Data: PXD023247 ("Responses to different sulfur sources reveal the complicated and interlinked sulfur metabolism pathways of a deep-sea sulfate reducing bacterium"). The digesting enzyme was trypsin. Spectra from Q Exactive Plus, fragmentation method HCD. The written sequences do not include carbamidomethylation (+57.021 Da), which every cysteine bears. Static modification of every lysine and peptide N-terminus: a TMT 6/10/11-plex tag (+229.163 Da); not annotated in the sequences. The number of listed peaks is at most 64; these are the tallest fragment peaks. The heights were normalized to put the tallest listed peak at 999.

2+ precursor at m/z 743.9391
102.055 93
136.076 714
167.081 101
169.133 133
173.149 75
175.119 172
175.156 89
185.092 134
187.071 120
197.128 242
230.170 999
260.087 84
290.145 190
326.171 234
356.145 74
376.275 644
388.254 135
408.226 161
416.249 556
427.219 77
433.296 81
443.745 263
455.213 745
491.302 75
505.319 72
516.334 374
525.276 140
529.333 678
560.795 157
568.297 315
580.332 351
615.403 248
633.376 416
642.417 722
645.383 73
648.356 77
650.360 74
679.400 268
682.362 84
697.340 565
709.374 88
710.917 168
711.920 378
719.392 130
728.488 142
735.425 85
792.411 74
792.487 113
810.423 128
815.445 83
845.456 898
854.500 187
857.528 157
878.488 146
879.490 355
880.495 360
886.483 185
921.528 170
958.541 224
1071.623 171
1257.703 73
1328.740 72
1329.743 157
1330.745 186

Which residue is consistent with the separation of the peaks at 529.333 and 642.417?
Between the peaks lies a gap of 113.084, matching leucine or isoleucine (L/I), for which the residue mass is 113.084.

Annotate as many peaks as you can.
376.275: y1; 505.319: y2; 633.376: y3; 845.456: y5; 958.541: y6; 1071.623: y7; 416.249: b1; 529.333: b2; 642.417: b3; 854.500: b5; 388.254: a1; 735.425: prec-NH3++; 326.171: int. LPD; 102.055: imm E; 230.170: intact tag

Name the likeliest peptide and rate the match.
WLLPDQEK
Chance of being right: 0.99

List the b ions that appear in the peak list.
b1, b2, b3 and b5.

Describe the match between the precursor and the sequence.
Expected m/z 743.9371; deviation +2.6 ppm.

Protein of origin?
Uncharacterized protein (E8L03_06690, A0ABX6NDF2), residues 156 to 163 (not unique: other genes encoding it, 1).